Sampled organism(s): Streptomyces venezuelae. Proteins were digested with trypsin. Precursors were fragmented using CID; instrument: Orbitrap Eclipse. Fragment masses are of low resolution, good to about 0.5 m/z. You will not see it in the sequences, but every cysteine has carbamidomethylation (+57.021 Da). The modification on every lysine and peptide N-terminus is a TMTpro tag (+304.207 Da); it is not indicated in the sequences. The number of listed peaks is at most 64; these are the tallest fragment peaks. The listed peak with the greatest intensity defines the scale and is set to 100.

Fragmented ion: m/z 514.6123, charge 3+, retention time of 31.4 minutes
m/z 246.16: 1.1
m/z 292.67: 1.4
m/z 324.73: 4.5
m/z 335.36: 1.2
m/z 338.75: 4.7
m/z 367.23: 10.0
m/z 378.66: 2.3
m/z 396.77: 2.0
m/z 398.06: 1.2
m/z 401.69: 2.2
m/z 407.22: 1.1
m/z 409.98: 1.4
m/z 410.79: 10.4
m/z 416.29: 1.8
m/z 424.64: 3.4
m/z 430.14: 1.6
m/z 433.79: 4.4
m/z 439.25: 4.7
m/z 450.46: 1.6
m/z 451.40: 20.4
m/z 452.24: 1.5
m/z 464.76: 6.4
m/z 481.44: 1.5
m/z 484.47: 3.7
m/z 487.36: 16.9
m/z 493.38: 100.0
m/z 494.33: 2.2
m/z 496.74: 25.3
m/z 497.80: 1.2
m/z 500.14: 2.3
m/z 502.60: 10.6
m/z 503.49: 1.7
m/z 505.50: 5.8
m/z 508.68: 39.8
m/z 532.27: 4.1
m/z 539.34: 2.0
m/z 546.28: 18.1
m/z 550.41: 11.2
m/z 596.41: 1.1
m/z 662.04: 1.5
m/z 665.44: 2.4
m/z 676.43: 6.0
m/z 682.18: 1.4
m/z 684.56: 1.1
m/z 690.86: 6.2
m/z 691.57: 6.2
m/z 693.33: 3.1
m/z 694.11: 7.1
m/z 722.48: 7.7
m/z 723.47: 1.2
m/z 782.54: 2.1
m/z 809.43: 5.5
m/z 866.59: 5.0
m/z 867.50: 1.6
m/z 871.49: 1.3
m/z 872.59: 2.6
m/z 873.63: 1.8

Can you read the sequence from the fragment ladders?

The uncharged mass of the precursor at m/z 514.6123 (3+) is 1540.815 Da.

The y-ion series, read from the C-terminus, with a start of 19.018 (water plus a proton):
y1 451.40: +432.38 = K(+304.21)
y2 550.41: +99.01 = V
y3 665.44: +115.03 = D
y4 722.48: +57.04 = G
y5 809.43: +86.95 = S
y6 866.59: +57.16 = G
Last y -> MH+ (whole peptide): 675.23 = an unassigned stretch

Here is the b series, read from the N-terminus and starting from a proton (1.007):
b2 539.34: +538.33 = a gap consistent with A + Y, or F + S, or H + P, or M(+15.99) + S, after taking off the terminal +304.21
b3 676.43: +137.09 = H

Reading, N- to C-terminus: {538.33}HGSGDVK (unresolved stretches are given as masses).

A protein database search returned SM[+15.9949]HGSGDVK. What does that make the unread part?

538.33: [+304.2071]-SM[+15.9949], 538.275 by calculation
The peptide's calculated mass is 1540.816 Da.

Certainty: 99%
Assignments: b3++ at 338.75 | b4++ at 367.23 | b5++ at 410.79 | y6++ at 433.79 | b6++ at 439.25 | y1+ at 451.40 | y1+ isotope at 452.24 | y7-H2O++ at 493.38 | b7++ at 496.74 | y7++ at 502.60 | p-H2O+++ at 508.68 | b2+ at 539.34 | b8++ at 546.28 | y2+ at 550.41 | y3+ at 665.44 | b3+ at 676.43 | y4+ at 722.48 | y4+ isotope at 723.47 | y5+ at 809.43 | y6+ at 866.59 | y6+ isotope at 867.50